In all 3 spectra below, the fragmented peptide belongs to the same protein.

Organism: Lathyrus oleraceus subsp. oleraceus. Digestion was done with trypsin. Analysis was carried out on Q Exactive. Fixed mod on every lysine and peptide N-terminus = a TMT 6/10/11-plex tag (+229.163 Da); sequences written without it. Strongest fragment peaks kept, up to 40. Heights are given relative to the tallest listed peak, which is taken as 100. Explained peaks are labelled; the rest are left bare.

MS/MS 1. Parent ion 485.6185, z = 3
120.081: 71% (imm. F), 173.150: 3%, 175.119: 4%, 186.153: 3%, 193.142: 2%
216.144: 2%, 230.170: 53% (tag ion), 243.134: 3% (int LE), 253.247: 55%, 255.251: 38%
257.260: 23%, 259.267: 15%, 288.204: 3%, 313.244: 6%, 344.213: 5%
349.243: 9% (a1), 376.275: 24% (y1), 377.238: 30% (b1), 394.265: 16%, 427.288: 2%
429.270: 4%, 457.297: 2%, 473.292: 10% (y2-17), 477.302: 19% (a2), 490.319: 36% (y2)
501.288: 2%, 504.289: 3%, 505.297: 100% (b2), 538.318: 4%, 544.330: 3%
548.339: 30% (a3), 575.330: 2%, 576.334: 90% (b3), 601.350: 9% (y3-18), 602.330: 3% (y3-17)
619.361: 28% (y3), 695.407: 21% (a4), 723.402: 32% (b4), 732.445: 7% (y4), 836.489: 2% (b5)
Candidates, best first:
1) FQAFLENK (confident)

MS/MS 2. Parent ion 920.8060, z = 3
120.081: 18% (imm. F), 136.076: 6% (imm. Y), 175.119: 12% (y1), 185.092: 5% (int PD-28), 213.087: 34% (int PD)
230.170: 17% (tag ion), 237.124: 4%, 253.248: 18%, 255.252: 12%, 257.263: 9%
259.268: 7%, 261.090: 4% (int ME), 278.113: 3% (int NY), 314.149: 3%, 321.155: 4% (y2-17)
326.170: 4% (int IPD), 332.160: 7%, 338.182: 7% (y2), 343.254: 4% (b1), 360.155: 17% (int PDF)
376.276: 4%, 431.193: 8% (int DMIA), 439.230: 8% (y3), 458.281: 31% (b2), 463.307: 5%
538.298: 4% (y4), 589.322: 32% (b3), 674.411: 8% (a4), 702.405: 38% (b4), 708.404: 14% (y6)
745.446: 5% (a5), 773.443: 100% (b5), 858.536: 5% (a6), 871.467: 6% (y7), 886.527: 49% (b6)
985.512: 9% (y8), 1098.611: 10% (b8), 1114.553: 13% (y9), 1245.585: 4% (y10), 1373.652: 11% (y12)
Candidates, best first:
1) LDMIAIPDFAAGAMENYGLVTYR (confident)

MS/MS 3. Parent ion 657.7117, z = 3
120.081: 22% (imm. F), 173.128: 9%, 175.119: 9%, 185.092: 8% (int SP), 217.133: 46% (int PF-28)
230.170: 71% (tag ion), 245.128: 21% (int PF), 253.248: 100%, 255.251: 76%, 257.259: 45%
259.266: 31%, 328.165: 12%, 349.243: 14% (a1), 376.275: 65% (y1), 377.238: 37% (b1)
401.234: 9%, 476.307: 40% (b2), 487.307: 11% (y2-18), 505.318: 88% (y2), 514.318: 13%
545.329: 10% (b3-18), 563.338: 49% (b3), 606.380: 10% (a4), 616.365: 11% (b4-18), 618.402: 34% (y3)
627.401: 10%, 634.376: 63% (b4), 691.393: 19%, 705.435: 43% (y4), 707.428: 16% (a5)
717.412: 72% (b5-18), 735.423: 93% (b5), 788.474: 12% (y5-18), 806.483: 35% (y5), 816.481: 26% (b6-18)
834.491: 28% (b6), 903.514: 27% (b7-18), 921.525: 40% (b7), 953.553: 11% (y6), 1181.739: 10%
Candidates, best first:
1) FVSATVSPFTSLEK (confident)

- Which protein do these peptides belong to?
  Aminopeptidase (KIW84_051242, A0A9D4WJM1, Pisum sativum).

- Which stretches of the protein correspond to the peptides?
  LDMIAIPDFAAGAMENYGLVTYR (312-334), FQAFLENK (735-742), FVSATVSPFTSLEK (858-871).

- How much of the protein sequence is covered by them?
  Coverage 5% (45/926 residues).